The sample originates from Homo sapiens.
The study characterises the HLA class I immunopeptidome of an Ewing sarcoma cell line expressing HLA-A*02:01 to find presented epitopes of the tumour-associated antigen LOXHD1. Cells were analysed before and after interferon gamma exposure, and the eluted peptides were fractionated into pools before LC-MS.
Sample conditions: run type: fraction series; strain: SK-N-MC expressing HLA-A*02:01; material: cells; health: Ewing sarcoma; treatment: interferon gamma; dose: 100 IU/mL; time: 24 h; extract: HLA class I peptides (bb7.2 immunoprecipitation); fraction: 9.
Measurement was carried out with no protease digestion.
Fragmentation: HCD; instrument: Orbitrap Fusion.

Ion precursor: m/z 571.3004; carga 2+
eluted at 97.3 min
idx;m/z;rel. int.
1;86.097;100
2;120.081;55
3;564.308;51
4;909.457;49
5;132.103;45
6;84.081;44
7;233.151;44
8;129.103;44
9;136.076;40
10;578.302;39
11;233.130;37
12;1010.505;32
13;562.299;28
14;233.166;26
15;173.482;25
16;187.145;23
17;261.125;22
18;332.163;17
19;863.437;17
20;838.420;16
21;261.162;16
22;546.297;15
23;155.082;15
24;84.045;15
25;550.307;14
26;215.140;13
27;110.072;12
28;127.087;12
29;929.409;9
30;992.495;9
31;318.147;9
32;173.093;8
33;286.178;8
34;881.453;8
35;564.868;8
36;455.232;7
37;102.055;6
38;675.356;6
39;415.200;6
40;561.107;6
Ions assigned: [(132.103, "y1"), (233.151, "y2"), (564.308, "y5"), (881.453, "y8"), (261.162, "b2"), (578.302, "b5"), (675.356, "b6"), (838.420, "b7"), (909.457, "b8"), (1010.505, "b9"), (215.140, "y2-H2O"), (286.178, "y3-H2O"), (546.297, "y5-H2O"), (863.437, "y8-H2O"), (992.495, "b9-H2O"), (233.166, "a2"), (550.307, "a5"), (562.299, "prec-H2O²⁺"), (127.087, "int. GP-CO"), (155.082, "int. GP"), (173.093, "int. AT"), (233.130, "int. PY-CO"), (261.125, "int. PY"), (318.147, "int. GPY"), (332.163, "int. PYA"), (415.200, "int. GPYP"), (86.097, "imm. L/I"), (120.081, "imm. F"), (136.076, "imm. Y")]
Best hit: FLGPYPYATL
P(correct): 99%
Not ruled out: nothing close
Chemical formula: C58H80N10O14; Calculated monoisotopic mass: 1140.5855 Da; Share of listed intensity explained: 79%; Cleavages seen: 6 of 9; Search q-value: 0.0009; Organism: Homo sapiens; Measured neutral mass: 1140.586 Da